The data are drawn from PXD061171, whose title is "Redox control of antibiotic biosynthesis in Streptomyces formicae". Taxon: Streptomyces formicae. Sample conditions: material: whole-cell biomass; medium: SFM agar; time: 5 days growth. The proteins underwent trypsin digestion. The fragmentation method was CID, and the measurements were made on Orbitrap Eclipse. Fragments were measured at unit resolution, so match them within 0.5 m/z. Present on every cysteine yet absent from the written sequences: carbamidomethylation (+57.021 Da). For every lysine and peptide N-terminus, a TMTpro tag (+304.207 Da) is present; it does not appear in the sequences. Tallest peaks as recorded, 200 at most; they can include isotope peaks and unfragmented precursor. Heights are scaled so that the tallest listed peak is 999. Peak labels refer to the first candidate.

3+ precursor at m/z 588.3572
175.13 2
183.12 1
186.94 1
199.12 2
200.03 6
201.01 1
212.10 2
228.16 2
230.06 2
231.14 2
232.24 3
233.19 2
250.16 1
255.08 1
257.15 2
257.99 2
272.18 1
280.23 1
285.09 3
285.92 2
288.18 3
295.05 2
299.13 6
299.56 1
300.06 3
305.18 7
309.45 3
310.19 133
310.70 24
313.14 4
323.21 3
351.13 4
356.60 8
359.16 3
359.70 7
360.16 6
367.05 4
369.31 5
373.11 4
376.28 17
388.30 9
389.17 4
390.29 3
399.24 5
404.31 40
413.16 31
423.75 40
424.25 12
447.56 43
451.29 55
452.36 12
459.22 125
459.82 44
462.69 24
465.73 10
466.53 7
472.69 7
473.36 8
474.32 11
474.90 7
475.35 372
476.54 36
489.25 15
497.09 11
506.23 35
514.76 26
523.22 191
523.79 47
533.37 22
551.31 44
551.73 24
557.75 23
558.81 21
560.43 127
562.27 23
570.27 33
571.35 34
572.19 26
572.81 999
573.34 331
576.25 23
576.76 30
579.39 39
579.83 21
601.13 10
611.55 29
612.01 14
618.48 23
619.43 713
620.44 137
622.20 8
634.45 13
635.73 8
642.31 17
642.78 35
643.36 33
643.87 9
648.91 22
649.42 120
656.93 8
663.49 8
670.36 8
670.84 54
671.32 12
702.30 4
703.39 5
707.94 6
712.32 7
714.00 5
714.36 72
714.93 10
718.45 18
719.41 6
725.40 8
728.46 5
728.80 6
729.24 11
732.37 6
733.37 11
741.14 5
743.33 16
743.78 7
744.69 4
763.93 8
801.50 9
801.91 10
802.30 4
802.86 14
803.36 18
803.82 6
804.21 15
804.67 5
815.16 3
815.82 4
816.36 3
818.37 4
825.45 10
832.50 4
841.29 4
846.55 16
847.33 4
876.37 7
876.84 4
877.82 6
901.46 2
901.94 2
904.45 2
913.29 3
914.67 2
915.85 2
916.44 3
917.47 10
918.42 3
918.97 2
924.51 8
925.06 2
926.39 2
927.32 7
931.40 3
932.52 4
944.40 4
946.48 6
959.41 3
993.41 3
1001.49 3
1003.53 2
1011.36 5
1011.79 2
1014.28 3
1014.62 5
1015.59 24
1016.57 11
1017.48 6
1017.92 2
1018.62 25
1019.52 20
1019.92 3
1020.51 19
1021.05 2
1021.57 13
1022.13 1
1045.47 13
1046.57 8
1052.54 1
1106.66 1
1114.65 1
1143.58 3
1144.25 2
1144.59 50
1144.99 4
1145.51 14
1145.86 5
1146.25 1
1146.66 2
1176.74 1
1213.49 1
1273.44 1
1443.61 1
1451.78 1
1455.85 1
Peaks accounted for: 451.29: y1 +K, 619.43: y3 +PA, 310.19: y3++, 523.22: b7++, 1144.59: b8 +V, 572.81: b8++, 459.22: y6++ or b6++, 452.36: y1 M+1, 620.44: y3 M+1
Sequences that fit: {"AEEVLAQVPAK": "99%"}
Precursor error: +0.7 ppm; Explained intensity: 45%; Cleavages seen: 3 of 10; From protein: Enoyl-CoA hydratase (KY5_6275, A0A291QIL3); Measured neutral mass: 1762.050 Da; Order not shown by the fragments: A1-Q7, P9-A10